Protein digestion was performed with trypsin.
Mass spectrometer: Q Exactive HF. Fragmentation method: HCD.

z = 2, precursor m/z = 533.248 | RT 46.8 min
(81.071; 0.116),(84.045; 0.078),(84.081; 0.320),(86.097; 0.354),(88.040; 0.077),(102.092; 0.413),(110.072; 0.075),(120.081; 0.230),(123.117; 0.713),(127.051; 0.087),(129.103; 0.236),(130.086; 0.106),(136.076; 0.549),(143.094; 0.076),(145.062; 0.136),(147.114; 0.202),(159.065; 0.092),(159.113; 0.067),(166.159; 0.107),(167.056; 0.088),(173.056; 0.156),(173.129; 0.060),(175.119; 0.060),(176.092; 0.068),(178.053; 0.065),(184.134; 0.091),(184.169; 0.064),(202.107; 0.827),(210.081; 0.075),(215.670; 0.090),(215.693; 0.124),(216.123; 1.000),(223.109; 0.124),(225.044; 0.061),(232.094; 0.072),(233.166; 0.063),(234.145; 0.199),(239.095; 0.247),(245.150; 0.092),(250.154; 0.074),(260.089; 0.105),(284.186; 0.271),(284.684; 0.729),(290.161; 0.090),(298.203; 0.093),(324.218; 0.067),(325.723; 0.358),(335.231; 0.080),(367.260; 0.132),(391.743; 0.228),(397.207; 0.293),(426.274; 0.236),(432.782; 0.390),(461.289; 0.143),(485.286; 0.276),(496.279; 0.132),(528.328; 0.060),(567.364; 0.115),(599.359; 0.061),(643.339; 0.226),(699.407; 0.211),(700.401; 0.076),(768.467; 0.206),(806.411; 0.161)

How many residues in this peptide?
Length: 9 residues.

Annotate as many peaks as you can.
[(147.114, "y1 +K"), (234.145, "y2 +S"), (397.207, "y3 +Y"), (496.279, "y4 +V"), (643.339, "y5 +F"), (806.411, "y6 +Y"), (173.056, "b2 +DG"), (260.089, "b3 +S"), (129.103, "y1-H2O"), (130.086, "y1-NH3"), (88.040, "a1"), (145.062, "a2"), (232.094, "a3"), (84.081, "imm(K-NH3)"), (120.081, "imm(F)"), (136.076, "imm(Y)")]

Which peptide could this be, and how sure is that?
{"DGSYFVYSK": "99%"}

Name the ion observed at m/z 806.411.
m/z 806.411: y6, the last 6 residues (YFVYSK), charge 1+.

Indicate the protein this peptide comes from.
Anti-H5N1 hemagglutinin monoclonal anitbody H5M9 heavy chain (U5LP42), residues 417 to 425; number of other genes with the same peptide: 3.

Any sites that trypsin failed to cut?
None present.

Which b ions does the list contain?
b2 and b3.